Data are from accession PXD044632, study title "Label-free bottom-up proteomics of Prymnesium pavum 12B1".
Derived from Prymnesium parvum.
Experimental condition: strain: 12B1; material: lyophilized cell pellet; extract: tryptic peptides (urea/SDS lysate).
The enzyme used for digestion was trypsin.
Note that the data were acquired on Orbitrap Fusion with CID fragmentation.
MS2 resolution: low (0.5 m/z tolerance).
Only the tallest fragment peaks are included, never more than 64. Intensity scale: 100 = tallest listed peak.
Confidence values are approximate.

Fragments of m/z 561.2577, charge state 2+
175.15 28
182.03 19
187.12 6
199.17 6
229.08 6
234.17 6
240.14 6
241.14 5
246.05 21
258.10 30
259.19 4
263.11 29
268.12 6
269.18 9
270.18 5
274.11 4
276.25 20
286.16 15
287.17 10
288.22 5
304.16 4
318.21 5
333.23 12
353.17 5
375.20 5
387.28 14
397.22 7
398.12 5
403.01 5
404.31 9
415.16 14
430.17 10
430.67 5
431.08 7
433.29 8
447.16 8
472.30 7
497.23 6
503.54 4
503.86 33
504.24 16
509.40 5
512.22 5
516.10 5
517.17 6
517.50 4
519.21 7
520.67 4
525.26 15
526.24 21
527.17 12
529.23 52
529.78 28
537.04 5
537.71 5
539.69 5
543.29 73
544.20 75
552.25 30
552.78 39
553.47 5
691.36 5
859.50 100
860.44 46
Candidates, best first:
1. DM(+15.99)PAEETGKK - highly likely
Mods: oxidation on M2; Elemental formula: C45H76N12O19S; Error: -5.5 ppm; Backbone bonds with an ion: 4 of 9; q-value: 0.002; Taxon: Prymnesium parvum; Order not shown by the fragments: P3-A4, T7-K10
Fragment matches:
* 258.10 = y2-NH3
* 263.11 = b2
* 430.17 = y8²⁺
* 433.29 = y4
* 503.86 = y9²⁺
* 552.25 = prec-H2O²⁺
* 691.36 = y6
* 859.50 = y8
* 860.44 = y8 M+1